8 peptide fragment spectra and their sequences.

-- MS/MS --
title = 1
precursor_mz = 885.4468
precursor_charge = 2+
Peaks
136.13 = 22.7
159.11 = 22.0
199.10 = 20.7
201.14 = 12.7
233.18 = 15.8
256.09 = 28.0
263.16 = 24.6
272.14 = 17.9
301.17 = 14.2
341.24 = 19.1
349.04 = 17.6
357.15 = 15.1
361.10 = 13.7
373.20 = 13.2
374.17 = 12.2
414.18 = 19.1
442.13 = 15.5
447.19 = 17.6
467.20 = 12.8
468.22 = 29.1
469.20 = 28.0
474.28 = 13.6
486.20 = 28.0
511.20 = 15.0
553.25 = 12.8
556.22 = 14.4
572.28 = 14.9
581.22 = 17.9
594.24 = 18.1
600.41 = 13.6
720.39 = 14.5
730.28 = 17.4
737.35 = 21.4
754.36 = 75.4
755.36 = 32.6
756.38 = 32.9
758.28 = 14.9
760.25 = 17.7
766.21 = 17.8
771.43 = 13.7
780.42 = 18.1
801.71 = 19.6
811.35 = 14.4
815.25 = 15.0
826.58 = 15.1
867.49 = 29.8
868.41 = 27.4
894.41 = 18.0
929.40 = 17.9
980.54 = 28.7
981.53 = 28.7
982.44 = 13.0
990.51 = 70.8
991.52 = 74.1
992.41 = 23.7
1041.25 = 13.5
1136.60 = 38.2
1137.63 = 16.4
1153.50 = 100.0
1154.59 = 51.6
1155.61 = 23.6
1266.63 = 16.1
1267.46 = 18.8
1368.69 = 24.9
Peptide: ETTATIYPLWFGTNR - strong, 90%
Residues the ladder does not order: E1-T5, P8-W10, G12-R15
What each peak is: 447.19 [y4] | 594.24 [y5] | 990.51 [y8] | 1153.50 [y9] | 1266.63 [y10] | 272.14 [y2-NH3] | 373.20 [y3-NH3] | 1136.60 [y9-NH3] | 486.20 [b5-H2O] | 780.42 [y6 or b7] | 136.13 [imm(Y)] | 159.11 [imm(W)] | 1137.63 [y9-NH3 isotope] | 1154.59 [y9 isotope]

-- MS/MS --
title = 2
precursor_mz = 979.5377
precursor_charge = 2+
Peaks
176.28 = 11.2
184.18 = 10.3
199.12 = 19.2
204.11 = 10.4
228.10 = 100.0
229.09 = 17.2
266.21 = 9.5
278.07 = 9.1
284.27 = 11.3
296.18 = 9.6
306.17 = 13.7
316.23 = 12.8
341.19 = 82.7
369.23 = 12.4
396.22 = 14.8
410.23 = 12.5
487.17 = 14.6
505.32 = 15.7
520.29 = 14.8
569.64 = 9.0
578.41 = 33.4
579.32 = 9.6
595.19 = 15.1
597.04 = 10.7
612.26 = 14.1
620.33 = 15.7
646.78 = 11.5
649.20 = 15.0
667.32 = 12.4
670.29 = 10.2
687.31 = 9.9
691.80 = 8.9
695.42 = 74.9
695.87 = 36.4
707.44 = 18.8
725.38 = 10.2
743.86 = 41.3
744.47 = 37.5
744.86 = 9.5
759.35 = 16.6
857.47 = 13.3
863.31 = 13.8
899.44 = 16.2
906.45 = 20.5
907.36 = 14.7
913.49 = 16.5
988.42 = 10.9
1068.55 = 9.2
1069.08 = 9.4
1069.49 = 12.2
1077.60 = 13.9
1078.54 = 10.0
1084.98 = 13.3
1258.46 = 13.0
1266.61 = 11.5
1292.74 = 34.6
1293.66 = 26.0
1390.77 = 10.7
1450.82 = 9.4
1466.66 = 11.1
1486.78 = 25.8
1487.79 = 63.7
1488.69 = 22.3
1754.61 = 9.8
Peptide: INLMPPPLDFLTTLSTGK - strong, 90%
Residues the ladder does not order: I1-N2, P7-L11, L14-T16, G17-K18
What each peak is: 204.11 [y2] | 505.32 [y5] | 707.44 [y7] | 1292.74 [y12] | 646.78 [y12++] | 695.42 [y13++] | 1486.78 [y14] | 743.86 [y14++] | 228.10 [b2] | 341.19 [b3] | 1293.66 [y12 isotope]

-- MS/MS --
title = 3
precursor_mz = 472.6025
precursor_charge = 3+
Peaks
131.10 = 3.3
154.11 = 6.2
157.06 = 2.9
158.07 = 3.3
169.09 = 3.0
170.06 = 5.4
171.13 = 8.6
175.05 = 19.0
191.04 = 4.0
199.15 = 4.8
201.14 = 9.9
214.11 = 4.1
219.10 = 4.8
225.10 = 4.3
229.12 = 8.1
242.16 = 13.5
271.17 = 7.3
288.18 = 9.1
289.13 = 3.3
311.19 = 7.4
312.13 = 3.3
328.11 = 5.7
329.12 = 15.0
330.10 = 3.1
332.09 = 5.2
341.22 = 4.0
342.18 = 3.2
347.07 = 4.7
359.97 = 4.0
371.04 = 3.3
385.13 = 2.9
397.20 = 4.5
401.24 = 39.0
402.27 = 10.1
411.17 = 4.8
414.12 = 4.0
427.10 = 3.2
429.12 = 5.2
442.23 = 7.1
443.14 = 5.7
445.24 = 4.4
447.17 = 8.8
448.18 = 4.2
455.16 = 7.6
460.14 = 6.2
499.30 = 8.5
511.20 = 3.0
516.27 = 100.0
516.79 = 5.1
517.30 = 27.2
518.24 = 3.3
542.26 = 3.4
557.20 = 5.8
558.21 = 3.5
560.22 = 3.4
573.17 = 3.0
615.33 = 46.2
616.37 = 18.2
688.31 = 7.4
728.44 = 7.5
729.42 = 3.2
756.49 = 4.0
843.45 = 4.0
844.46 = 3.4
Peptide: IQSMLDIVDLIR - very strong, 99%
Residues the ladder does not order: I1-Q2
What each peak is: 175.05 [y1] | 288.18 [y2] | 401.24 [y3] | 201.14 [y3++] | 516.27 [y4] | 615.33 [y5] | 728.44 [y6] | 843.45 [y7] | 242.16 [b2] | 329.12 [b3] | 460.14 [b4] | 573.17 [b5] | 688.31 [b6] | 157.06 [y1-H2O] | 158.07 [y1-NH3] | 271.17 [y2-NH3] | 225.10 [b2-NH3] | 214.11 [a2] | 499.30 [b9-H2O++ or y4-NH3] | 402.27 [y3 isotope] | 616.37 [y5 isotope] | 729.42 [y6 isotope]

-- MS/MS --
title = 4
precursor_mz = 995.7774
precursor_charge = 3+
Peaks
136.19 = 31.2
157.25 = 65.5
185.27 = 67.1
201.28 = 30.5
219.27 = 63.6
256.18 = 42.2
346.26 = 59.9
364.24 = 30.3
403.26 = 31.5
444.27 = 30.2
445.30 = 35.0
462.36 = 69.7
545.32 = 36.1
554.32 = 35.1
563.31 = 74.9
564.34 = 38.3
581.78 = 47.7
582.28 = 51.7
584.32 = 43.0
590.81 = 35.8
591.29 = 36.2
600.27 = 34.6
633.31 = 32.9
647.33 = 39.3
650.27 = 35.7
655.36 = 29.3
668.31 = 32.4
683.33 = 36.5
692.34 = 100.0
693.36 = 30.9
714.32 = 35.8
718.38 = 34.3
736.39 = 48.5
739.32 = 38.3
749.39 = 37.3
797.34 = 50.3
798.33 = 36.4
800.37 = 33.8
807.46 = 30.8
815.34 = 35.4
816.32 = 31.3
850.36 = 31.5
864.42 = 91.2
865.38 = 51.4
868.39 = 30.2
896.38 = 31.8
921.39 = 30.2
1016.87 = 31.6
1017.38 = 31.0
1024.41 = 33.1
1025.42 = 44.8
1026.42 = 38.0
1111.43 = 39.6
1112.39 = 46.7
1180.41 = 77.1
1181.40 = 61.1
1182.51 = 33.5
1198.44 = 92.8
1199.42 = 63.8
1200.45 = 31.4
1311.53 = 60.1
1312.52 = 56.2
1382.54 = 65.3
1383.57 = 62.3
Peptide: KM(+15.99)SVTEGDC(+57.02)SSLASEC(+57.02)AGYFDTVIAAIS - strong, 90%
Residues the ladder does not order: K1-T5, S14-Y19, F20-A26, I27-S28
What each peak is: 219.27 [y2] | 563.31 [b5] | 692.34 [b6] | 749.39 [b7] | 864.42 [b8] | 1024.41 [b9] | 1111.43 [b10] | 1198.44 [b11] | 1311.53 [b12] | 1382.54 [b13] | 1025.42 [b19++] | 444.27 [b4-H2O] | 545.32 [b5-H2O] | 136.19 [imm(Y)] | 693.36 [b6 isotope] | 865.38 [b8 isotope] | 1199.42 [b11 isotope] | 1312.52 [b12 isotope] | 1383.57 [b13 isotope]

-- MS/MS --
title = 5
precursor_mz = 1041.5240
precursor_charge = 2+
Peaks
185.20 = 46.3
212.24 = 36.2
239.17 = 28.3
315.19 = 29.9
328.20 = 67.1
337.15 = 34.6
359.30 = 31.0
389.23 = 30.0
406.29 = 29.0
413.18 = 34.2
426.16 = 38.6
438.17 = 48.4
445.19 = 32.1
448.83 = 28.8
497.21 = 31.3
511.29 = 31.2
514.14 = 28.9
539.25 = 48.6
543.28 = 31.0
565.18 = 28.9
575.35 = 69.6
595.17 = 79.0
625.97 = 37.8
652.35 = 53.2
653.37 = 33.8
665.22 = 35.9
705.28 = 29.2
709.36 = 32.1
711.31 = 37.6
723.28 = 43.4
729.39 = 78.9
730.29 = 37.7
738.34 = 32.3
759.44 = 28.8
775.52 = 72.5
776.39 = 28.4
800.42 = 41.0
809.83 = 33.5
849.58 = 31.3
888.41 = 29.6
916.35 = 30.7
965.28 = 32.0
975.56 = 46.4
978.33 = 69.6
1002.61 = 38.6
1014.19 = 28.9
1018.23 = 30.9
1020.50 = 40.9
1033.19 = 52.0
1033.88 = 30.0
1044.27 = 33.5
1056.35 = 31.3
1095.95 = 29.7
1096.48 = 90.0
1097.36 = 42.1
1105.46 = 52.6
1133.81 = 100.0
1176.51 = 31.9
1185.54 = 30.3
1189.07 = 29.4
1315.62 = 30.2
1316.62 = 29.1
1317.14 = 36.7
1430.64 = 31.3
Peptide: LVDFYEGQQNIAEVSEIK - strong, 90%
Residues the ladder does not order: L1-D3, F4-E6, G7-Q9, A12-E13, V14-S15, E16-K18
What each peak is: 389.23 [y3] | 575.35 [y5] | 775.52 [y7] | 888.41 [y8] | 1002.61 [y9] | 1315.62 [y12] | 328.20 [b3] | 185.20 [a2] | 776.39 [y7 isotope] | 1316.62 [y12 isotope]

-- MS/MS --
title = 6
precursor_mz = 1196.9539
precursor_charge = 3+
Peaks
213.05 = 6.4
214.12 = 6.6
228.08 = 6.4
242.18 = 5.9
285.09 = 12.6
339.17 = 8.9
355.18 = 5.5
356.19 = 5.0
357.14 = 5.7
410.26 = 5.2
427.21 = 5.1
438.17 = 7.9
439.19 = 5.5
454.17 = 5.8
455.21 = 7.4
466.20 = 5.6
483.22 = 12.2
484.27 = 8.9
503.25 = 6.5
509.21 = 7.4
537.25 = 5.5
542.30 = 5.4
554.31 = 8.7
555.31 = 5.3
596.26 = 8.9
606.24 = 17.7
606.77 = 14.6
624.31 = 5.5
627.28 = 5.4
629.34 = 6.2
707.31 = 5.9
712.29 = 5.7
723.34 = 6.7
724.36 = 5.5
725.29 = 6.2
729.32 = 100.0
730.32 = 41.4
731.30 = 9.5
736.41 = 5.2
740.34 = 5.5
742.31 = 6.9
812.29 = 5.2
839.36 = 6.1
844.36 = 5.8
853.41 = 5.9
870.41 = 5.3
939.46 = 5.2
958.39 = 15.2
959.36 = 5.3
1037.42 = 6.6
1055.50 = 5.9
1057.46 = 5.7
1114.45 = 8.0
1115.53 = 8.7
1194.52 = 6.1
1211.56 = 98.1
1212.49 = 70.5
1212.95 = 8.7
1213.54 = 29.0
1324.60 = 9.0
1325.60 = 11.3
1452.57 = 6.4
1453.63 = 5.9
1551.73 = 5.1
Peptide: VNALGVSESVVQSLGQDQILVQLPGVNDPEQAER - strong, 90%
Residues the ladder does not order: V1-N2, L4-G5, S7-V11, Q12-V21, P29-E30, Q31-R34
What each peak is: 503.25 [y4] | 729.32 [y6] | 844.36 [y7] | 958.39 [y8] | 1057.46 [y9] | 1114.45 [y10] | 1211.56 [y11] | 606.24 [y11++] | 1324.60 [y12] | 1452.57 [y13] | 214.12 [b2] | 285.09 [b3] | 455.21 [b5] | 554.31 [b6] | 1055.50 [b11] | 357.14 [y3-H2O] | 712.29 [y6-NH3] | 438.17 [b5-NH3] | 537.25 [b6-NH3] | 624.31 [b7-NH3] | 839.36 [b9-H2O] | 939.46 [b10-NH3] | 427.21 [a5] | 730.32 [y6 isotope] | 959.36 [y8 isotope] | 1212.49 [y11 isotope] | 1453.63 [y13 isotope]

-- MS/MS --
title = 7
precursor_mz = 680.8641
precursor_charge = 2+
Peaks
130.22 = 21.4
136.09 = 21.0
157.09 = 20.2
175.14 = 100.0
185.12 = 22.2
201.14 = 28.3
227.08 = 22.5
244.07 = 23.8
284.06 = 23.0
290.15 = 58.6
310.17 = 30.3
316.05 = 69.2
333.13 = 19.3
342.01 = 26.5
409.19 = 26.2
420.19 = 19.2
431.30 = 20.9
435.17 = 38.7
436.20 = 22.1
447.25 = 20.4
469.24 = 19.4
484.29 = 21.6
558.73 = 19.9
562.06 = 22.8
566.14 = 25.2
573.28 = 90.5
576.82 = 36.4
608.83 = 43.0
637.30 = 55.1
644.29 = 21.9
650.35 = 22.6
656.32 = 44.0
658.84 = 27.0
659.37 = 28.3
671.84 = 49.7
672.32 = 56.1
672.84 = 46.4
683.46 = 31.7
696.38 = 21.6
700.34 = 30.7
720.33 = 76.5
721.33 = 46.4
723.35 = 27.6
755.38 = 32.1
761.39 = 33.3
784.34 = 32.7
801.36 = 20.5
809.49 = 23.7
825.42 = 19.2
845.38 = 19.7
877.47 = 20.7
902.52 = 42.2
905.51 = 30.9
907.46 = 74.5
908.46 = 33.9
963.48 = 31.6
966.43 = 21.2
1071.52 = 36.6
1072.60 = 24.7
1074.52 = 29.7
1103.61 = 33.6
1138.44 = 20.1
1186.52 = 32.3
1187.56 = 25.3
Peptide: RTPEVIFVEDR - very strong, 99%
Residues the ladder does not order: R1-T2, P3-E4, V5-I6, F7-E9
What each peak is: 175.14 [y1] | 290.15 [y2] | 333.13 [y5++] | 877.47 [y7] | 1103.61 [y9] | 484.29 [b4] | 696.38 [b6] | 1071.52 [b9] | 1186.52 [b10] | 157.09 [y1-H2O] | 825.42 [b7-H2O] | 671.84 [parent-H2O++] | 1072.60 [b9 isotope]

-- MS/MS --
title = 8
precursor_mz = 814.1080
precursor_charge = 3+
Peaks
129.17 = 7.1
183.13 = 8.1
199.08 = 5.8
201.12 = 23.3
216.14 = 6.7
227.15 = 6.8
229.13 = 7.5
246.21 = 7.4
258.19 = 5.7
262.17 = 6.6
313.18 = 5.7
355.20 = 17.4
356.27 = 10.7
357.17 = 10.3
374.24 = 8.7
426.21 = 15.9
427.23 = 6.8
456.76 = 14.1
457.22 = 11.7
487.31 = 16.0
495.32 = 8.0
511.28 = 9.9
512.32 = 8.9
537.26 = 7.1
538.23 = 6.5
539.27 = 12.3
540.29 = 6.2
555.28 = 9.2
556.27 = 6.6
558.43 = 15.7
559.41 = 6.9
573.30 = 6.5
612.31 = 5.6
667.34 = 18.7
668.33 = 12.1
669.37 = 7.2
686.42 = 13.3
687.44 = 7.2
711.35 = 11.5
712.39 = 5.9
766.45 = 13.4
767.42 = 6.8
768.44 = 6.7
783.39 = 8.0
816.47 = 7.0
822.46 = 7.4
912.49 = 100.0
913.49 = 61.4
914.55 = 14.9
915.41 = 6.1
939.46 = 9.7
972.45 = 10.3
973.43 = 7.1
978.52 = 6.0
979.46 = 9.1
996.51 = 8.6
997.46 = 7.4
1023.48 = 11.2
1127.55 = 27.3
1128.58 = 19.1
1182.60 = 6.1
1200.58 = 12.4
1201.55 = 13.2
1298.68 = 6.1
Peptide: EVTDKPIGVGFGISQPEQALQVK - very strong, 99%
Residues the ladder does not order: E1-V2, T3-K5, P6-I7, G8-V9, F11-G12, S14-Q15, P16-E17, V22-K23
What each peak is: 246.21 [y2] | 374.24 [y3] | 487.31 [y4] | 558.43 [y5] | 686.42 [y6] | 912.49 [y8] | 456.76 [y8++] | 1127.55 [y10] | 229.13 [b2] | 573.30 [b5] | 783.39 [b7] | 939.46 [b9] | 996.51 [b10] | 1200.58 [b12] | 129.17 [y1-H2O] | 1023.48 [y9-NH3] | 555.28 [b5-H2O] | 766.45 [b7-NH3] | 822.46 [b8-H2O] | 978.52 [b10-H2O] | 979.46 [b10-NH3] | 1182.60 [b12-H2O] | 201.12 [a2] | 559.41 [y5 isotope] | 687.44 [y6 isotope] | 767.42 [b7-NH3 isotope] | 913.49 [y8 isotope] | 1128.58 [y10 isotope]

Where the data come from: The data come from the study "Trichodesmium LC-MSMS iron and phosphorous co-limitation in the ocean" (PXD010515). Taxon: Trichodesmium erythraeum IMS101. The sample: strain: IMS101. The protease used was trypsin. MS used: Orbitrap Fusion. Fragment masses are of low resolution, good to about 0.5 m/z.